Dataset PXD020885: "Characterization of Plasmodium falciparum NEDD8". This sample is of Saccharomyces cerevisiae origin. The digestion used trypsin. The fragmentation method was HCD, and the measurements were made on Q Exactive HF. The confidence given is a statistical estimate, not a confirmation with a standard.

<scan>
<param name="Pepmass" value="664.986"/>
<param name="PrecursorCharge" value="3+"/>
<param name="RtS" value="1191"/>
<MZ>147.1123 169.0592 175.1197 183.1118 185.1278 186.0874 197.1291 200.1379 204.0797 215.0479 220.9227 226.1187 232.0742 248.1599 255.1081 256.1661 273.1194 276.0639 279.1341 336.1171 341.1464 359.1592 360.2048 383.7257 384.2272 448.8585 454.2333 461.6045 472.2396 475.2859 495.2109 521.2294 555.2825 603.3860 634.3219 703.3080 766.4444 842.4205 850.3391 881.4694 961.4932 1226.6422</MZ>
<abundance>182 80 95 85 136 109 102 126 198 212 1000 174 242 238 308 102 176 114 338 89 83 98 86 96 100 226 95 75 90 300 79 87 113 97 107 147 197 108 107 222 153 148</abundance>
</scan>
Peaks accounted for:
147.11 → y1 +K
248.16 → y2 +T
475.29 → y4 +NI
603.39 → y5 +K
766.44 → y6 +Y
383.73 → y6++
881.47 → y7 +D
232.07 → b2 +AC(+57.02)
703.31 → b6
850.34 → b7 +M(+15.99)
1226.64 → y10-CH4SO
204.08 → a2
472.24 → internal DDKI
Assignment: AC(+57.02)DDKIM(+15.99)YVDYKNITK
Confidence in the match: 0.99
Runners-up: none
Formula: C86H137N21O29S2
Theoretical neutral mass: 1991.9333 Da
Intensity explained: 33%
Bond coverage: 9 of 15
Measured neutral mass: 1991.936 Da
Order not shown by the fragments: A1-C2, D3-I6, Y8-V9, N13-I14